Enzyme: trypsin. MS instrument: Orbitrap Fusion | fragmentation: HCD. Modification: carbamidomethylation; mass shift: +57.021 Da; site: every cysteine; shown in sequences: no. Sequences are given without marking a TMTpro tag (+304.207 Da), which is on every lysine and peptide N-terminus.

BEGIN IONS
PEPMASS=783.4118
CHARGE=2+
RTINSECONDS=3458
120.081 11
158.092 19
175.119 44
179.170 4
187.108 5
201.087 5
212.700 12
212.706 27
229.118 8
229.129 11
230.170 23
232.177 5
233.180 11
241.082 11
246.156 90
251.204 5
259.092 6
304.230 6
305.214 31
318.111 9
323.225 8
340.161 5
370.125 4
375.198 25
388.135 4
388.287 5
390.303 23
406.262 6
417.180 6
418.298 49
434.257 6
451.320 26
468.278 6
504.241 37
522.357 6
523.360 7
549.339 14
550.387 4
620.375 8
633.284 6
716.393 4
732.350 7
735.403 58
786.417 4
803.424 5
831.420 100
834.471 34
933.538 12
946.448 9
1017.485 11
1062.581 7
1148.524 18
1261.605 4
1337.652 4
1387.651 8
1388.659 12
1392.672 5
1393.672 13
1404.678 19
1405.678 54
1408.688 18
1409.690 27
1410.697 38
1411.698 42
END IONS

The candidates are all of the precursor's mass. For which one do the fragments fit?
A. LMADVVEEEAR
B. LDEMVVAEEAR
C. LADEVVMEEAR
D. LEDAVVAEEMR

Which one? A, LMADVVEEEAR. How many b and y ions does each candidate match? 17 for A, 7 for B, 7 for C and 3 for D.

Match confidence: 99%
Fragment ions: {"175.119": "y1", "246.156": "y2", "375.198": "y3", "504.241": "y4", "633.284": "y5", "732.350": "y6", "831.420": "y7", "946.448": "y8", "1017.485": "y9", "1148.524": "y10", "418.298": "b1", "549.339": "b2", "620.375": "b3", "735.403": "b4", "834.471": "b5", "933.538": "b6", "1062.581": "b7", "158.092": "y1-NH3", "229.129": "y2-NH3", "390.303": "a1", "201.087": "int. EA", "229.118": "int. VE", "241.082": "int. EE-H2O", "259.092": "int. EE", "318.111": "int. MAD", "370.125": "int. EEE-H2O", "388.135": "int. EEE", "417.180": "int. MADV", "305.214": "intact tag"}